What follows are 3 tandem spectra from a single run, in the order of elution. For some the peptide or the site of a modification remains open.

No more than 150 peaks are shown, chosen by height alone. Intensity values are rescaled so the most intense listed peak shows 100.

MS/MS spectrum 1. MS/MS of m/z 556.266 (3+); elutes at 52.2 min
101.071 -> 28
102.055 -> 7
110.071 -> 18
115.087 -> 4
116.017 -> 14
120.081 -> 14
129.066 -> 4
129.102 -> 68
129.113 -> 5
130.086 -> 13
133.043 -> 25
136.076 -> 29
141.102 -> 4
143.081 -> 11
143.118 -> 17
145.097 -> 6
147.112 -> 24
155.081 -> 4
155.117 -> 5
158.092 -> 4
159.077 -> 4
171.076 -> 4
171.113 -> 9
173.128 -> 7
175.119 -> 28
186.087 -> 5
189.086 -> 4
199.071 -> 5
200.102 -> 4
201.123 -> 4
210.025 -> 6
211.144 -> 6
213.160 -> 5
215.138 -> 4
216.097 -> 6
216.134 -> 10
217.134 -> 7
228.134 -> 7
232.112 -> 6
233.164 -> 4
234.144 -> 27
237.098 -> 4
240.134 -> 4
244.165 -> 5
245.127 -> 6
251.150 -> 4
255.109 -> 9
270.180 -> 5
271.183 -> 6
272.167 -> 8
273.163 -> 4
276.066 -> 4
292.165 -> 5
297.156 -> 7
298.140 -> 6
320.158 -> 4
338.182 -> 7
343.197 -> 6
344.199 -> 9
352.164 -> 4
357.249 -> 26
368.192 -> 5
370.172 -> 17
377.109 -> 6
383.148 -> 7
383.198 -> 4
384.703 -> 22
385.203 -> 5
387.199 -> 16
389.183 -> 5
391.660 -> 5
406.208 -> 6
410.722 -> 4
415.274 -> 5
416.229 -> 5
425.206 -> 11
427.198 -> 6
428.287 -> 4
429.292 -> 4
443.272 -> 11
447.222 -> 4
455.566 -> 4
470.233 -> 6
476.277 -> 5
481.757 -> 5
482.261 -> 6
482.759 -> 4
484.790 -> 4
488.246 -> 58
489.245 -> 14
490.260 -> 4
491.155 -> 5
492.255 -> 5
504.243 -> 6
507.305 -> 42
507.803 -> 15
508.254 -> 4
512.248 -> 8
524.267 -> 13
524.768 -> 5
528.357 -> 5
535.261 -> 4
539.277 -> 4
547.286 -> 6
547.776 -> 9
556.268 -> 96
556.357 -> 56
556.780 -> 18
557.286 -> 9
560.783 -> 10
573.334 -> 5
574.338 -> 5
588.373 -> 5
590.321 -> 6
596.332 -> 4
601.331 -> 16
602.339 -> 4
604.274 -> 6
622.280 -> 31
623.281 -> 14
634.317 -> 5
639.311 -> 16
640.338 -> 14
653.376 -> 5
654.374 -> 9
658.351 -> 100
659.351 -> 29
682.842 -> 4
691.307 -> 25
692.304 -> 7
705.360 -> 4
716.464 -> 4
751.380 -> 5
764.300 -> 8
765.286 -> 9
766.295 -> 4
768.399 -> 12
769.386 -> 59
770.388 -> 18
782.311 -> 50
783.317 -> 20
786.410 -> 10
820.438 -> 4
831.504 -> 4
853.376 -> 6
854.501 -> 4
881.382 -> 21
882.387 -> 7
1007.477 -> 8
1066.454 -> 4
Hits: {"KYNTDC[+57.0215]VQGLTH[+15.9949]SK": "fairly confident"}
Chemical formula: C69H111N21O25S; Bonds covered: 11 of 13; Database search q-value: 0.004; Residues whose order the peaks leave open: K1-Y2, T4-D5
What each peak is: 101.071 [Q immonium]; 110.071 [H immonium]; 129.102 [y1-H2O]; 130.086 [y1-NH3]; 133.043 [C(cam) immonium]; 136.076 [Y immonium]; 143.118 [internal-GL-CO]; 147.112 [y1]; 158.092 [internal-QG-CO]; 171.113 [internal-GL]; 186.087 [internal-QG]; 215.138 [internal-LT]; 216.097 [internal-NT]; 216.134 [y2-H2O]; 228.134 [internal-VQ]; 234.144 [y2]; 237.098 [internal-TH[+15.9949]-H2O]; 245.127 [b4-H2O²⁺]; 255.109 [internal-TH[+15.9949]]; 276.066 [internal-DC[+57.0215]]; 292.165 [b2]; 368.192 [internal-LTH[+15.9949]]; 370.172 [y3-NH3]; 377.109 [internal-TDC[+57.0215]]; 383.148 [b6-NH3²⁺]; 384.703 [y7-H2O²⁺]; 385.203 [y7-H2O²⁺ M+1]; 387.199 [y3]; 389.183 [b3-NH3]; 391.660 [b6²⁺]; 406.208 [b3]; 470.233 [y4-H2O]; 488.246 [y4]; 489.245 [y4 M+1]; 491.155 [internal-NTDC[+57.0215]]; 556.268 [precursor³⁺]; 601.331 [y5]; 602.339 [y5 M+1]; 604.274 [b5-H2O]; 622.280 [b5]; 623.281 [b5 M+1]; 640.338 [y6-H2O]; 658.351 [y6]; 659.351 [y6 M+1]; 764.300 [b6-H2O]; 765.286 [b6-NH3]; 766.295 [b6-NH3 M+1]; 768.399 [y7-H2O]; 769.386 [y7-NH3]; 770.388 [y7-NH3 M+1]; 782.311 [b6]; 783.317 [b6 M+1]; 786.410 [y7]; 881.382 [b7]; 882.387 [b7 M+1]; 1066.454 [b9]

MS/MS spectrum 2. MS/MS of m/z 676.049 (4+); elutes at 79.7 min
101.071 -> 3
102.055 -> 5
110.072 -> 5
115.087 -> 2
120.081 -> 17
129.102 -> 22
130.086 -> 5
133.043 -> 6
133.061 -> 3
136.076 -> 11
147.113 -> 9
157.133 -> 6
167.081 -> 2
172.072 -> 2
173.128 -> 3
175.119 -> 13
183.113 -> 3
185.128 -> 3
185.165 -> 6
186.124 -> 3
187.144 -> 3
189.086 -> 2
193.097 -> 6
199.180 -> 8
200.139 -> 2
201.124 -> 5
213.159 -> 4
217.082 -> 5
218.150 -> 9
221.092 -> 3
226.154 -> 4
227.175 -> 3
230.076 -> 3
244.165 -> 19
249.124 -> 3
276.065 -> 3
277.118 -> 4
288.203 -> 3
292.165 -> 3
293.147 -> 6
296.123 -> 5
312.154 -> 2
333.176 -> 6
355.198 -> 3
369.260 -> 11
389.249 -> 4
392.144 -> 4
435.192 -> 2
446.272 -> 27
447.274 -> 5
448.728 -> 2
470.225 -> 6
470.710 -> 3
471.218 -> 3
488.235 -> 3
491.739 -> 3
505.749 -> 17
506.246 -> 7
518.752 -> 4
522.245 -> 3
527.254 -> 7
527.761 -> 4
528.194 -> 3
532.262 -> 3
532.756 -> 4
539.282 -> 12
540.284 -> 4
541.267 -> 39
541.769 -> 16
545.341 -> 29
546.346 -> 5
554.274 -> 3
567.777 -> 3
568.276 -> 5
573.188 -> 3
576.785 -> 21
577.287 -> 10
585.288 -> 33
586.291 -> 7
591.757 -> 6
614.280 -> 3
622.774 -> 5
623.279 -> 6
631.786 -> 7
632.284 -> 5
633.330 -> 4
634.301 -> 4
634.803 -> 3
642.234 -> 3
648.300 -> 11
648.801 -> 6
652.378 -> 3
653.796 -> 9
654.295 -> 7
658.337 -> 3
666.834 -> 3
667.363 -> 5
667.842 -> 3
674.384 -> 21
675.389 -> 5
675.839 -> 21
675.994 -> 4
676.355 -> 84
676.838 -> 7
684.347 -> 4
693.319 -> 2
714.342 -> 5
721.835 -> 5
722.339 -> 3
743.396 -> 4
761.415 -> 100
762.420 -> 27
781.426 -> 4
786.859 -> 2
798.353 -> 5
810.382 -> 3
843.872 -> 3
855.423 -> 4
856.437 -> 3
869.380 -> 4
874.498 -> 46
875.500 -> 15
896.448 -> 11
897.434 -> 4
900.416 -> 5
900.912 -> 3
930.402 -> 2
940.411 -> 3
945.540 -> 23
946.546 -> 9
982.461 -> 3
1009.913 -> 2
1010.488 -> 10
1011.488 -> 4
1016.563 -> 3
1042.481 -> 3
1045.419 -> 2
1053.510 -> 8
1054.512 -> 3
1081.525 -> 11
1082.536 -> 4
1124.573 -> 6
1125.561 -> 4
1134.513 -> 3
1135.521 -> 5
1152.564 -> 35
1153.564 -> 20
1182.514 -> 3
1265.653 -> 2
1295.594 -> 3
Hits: {"YKDSAQKDDMIFEDC[+57.0215]GNVPS[+27.9949]EPK": "fairly confident"}
Chemical formula: C114H173N29O43S2; Bonds covered: 11 of 22; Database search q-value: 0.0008; Residues whose order the peaks leave open: Y1-K2, D3-Q6, K7-M10, E13-D14, G16-V18, S20-E21
What each peak is: 101.071 [Q immonium]; 102.055 [E immonium]; 120.081 [F immonium]; 129.102 [y1-H2O]; 130.086 [y1-NH3]; 133.043 [C(cam) immonium]; 136.076 [Y immonium]; 147.113 [y1]; 226.154 [y2-H2O]; 244.165 [y2]; 292.165 [b2]; 293.147 [y5²⁺]; 355.198 [y3-H2O]; 470.225 [y4-H2O]; 488.235 [y4]; 585.288 [y5]; 586.291 [y5 M+1]; 591.757 [b10²⁺]; 648.300 [b11²⁺]; 648.801 [b11²⁺ M+1]; 693.319 [b6]; 721.835 [b12²⁺]; 722.339 [b12²⁺ M+1]; 843.872 [b14²⁺]; 855.423 [y8]; 1182.514 [b10]; 1295.594 [b11]

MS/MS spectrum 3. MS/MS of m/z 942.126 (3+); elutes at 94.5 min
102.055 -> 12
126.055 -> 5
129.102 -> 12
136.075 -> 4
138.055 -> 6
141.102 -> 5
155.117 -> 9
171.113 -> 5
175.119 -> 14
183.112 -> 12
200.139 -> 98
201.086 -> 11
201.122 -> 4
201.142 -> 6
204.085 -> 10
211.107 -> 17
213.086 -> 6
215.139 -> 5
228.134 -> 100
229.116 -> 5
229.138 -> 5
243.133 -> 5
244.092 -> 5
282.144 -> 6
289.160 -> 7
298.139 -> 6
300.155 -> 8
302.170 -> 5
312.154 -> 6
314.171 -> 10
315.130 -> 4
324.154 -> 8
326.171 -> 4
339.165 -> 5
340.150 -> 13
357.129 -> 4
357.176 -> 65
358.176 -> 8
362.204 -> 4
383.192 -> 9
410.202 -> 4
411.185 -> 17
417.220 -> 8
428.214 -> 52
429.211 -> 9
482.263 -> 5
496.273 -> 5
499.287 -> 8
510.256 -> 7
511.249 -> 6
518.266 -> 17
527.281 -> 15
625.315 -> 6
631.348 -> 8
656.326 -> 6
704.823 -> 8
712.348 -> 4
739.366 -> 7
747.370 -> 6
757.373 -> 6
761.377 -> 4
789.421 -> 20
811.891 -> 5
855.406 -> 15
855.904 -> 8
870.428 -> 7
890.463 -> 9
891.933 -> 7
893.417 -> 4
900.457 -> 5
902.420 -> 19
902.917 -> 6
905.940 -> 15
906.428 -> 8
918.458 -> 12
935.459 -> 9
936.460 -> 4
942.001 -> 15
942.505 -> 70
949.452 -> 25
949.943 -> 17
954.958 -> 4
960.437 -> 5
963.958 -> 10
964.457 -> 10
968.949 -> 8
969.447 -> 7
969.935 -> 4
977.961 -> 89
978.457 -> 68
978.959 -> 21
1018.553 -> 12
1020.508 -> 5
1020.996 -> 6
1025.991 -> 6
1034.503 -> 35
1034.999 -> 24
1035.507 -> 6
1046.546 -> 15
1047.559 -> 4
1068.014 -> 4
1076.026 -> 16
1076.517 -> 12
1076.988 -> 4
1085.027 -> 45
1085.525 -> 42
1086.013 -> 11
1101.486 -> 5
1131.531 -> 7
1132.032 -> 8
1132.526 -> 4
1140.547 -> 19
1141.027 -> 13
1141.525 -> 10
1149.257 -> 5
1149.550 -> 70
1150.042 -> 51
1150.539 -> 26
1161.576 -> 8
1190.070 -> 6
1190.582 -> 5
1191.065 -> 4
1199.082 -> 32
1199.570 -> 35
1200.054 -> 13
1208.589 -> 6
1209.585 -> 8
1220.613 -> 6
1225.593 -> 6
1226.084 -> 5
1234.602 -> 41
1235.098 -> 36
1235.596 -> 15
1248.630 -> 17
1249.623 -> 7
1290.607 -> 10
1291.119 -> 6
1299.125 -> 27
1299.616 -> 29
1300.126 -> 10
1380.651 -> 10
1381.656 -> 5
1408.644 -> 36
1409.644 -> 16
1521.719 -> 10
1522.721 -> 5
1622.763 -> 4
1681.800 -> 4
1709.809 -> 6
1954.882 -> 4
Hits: {"NLEAVETLGSTSTIC[+57.0215]SDKT[+27.9949]GTLTQNR": "leaning", "NLEAVETLGSTSTIC[+57.0215]S[+27.9949]DKTGTLTQNR": "doubtful"}
Localization is not certain.
What each peak is, taking the likeliest candidate: 102.055 [E immonium]; 171.113 [internal-AV]; 175.119 [y1]; 200.139 [a2]; 201.086 [internal-EA]; 201.122 [internal-VE-CO]; 201.142 [a2 M+1]; 211.107 [b2-NH3]; 215.139 [internal-TL]; 228.134 [b2]; 229.116 [internal-VE]; 229.138 [b2 M+1]; 243.133 [internal-LE]; 282.144 [internal-EAV-H2O]; 289.160 [y2]; 300.155 [internal-EAV]; 302.170 [internal-STI]; 314.171 [internal-LEA]; 339.165 [b3-H2O]; 340.150 [b3-NH3]; 357.176 [b3]; 410.202 [b4-H2O]; 411.185 [b4-NH3]; 417.220 [y3]; 428.214 [b4]; 499.287 [a5]; 510.256 [b5-NH3]; 518.266 [y4]; 527.281 [b5]; 631.348 [y5]; 656.326 [b6]; 704.823 [y12²⁺]; 739.366 [b7-H2O]; 757.373 [b7]; 761.377 [y13²⁺]; 789.421 [y7]; 811.891 [y14²⁺]; 855.406 [y15²⁺]; 855.904 [y15²⁺ M+1]; 900.457 [y8-H2O]; 905.940 [y16²⁺]; 918.458 [y8]; 949.452 [y17²⁺]; 968.949 [y18-H2O²⁺]; 969.447 [y18-H2O²⁺ M+1]; 977.961 [y18²⁺]; 978.457 [y18²⁺ M+1]; 978.959 [y18²⁺ M+2]; 1025.991 [y19-NH3²⁺]; 1034.503 [y19²⁺]; 1034.999 [y19²⁺ M+1]; 1035.507 [y19²⁺ M+2]; 1046.546 [y9]; 1076.026 [y20-H2O²⁺]; 1085.027 [y20²⁺]; 1085.525 [y20²⁺ M+1]; 1140.547 [y21-H2O²⁺]; 1141.027 [y21-NH3²⁺]; 1141.525 [y21-NH3²⁺ M+1]; 1149.550 [y21²⁺]; 1150.042 [y21²⁺ M+1]; 1150.539 [y21²⁺ M+2]; 1161.576 [y10]; 1190.070 [y22-H2O²⁺]; 1199.082 [y22²⁺]; 1225.593 [y23-H2O²⁺]; 1234.602 [y23²⁺]; 1235.098 [y23²⁺ M+1]; 1235.596 [y23²⁺ M+2]; 1248.630 [y11]; 1249.623 [y11 M+1]; 1290.607 [y24-NH3²⁺]; 1291.119 [y24-NH3²⁺ M+1]; 1299.125 [y24²⁺]; 1299.616 [y24²⁺ M+1]; 1300.126 [y24²⁺ M+2]; 1408.644 [y12]; 1409.644 [y12 M+1]; 1521.719 [y13]; 1522.721 [y13 M+1]; 1622.763 [y14]; 1709.809 [y15]

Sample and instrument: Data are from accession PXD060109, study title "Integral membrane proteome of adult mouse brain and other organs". In terms of species, the sample is from Mus musculus. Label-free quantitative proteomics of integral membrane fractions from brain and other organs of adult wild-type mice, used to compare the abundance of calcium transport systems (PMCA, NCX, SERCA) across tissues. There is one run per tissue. Sample conditions: genotype: wild type; material: forebrain; extract: integral membrane fraction (carbonate-extracted); time: adult. Peptides were produced with trypsin as the protease.